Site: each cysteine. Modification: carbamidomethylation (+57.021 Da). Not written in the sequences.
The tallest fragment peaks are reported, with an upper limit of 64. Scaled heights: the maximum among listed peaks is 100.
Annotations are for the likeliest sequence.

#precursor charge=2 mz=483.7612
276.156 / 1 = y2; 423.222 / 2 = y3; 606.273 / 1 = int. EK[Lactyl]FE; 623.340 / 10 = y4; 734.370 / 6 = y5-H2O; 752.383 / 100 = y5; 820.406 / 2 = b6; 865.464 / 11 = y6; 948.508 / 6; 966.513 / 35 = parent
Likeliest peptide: TIEK[Lactyl]FEK (75%) / something unlisted (25%)
Observed mass: 965.508 Da

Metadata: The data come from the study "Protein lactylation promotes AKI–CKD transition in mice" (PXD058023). The sample analysed here came from Mus musculus. Recorded for this sample: material: kidney. The protease used was trypsin. Instrument: timsTOF Pro. Note that fragments of known charge are reported as if singly charged.